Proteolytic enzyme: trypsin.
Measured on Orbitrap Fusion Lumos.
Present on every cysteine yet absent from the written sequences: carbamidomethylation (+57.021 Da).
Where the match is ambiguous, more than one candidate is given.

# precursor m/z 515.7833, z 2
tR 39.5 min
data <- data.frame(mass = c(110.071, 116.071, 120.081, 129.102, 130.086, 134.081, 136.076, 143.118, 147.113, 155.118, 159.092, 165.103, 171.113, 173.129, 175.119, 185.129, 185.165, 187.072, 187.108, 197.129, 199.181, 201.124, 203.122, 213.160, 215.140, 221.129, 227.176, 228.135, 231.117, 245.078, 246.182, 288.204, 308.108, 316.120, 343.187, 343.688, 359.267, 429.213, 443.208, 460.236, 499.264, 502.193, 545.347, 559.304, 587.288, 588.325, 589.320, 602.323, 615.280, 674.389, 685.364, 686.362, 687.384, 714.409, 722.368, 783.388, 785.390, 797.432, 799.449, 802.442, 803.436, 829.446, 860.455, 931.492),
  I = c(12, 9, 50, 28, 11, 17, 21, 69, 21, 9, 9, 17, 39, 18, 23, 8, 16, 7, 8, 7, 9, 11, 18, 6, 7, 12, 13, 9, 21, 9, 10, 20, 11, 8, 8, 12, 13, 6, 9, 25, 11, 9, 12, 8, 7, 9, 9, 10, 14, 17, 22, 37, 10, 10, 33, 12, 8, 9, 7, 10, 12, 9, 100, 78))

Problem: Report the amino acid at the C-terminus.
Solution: The residue is lysine (K).

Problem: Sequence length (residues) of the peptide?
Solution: Number of residues: 9.

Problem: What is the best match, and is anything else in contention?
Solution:
1. VAGEEWLVK, probability 99%

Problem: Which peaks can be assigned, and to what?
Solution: 860.46 [y(7)] | 931.49 [y(8)] | 143.12 [a(2)] | 171.11 [b(2)] | 129.10 [y(1)-H2O] | 147.11 [y(1)] | 674.39 [y(5)] | 359.27 [y(3)] | 803.44 [y(6)] | 545.35 [y(4)] | 130.09 [y(1)-NH3] | 246.18 [y(2)] | 502.19 [int(GEEW)] | 228.14 [b(3)] | 159.09 [immonium W] | 785.39 [b(7)] | 429.21 [int(EWL)]

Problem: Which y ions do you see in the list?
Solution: y1, y2, y3, y4, y5, y6, y7 and y8.

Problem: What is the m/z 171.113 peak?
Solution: It is b(2) at m/z 171.113: the first 2 residues (VA), charge 1+.

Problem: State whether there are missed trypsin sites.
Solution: No, none.